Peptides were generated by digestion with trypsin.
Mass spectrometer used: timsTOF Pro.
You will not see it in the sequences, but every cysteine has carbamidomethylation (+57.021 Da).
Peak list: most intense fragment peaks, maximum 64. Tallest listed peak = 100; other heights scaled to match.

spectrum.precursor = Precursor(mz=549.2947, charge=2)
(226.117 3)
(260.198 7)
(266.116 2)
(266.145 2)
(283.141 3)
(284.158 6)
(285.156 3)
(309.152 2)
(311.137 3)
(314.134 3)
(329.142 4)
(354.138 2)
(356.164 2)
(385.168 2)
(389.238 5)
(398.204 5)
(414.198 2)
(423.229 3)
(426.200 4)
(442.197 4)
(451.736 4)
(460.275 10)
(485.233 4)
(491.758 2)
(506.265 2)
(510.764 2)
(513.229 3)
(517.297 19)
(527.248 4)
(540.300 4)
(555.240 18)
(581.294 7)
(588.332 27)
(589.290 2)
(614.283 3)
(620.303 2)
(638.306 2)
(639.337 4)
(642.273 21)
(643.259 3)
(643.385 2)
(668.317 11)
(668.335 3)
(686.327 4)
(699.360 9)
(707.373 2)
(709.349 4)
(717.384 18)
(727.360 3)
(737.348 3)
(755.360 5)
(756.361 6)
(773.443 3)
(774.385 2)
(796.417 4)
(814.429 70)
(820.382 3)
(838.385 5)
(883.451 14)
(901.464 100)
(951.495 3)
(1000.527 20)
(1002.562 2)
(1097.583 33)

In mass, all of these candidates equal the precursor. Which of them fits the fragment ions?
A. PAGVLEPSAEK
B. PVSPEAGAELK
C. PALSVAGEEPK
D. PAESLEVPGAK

B, peptide PVSPEAGAELK. Count of matched b and y ions: 4 for A, 15 for B, 2 for C and 3 for D.

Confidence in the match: confident, 99%
Peak annotations:
260.198 y2 +LK
389.238 y3 +E
460.275 y4 +A
517.297 y5 +G
588.332 y6 +A
717.384 y7 +E
814.429 y8 +P
901.464 y9 +S
1000.527 y10 +V
284.158 b3 +PVS
581.294 b6 +PEA
638.306 b7 +G
709.349 b8 +A
838.385 b9 +E
951.495 b10 +L
699.360 y7-H2O
796.417 y8-H2O
883.451 y9-H2O
491.758 y10-H2O++
266.145 b3-H2O
620.303 b7-H2O
820.382 b9-H2O
540.300 parent-H2O++
1097.583 parent
314.134 internal-SPE
329.142 internal-EAGA
385.168 internal-SPEA
426.200 internal-PEAGA
555.240 internal-PEAGAE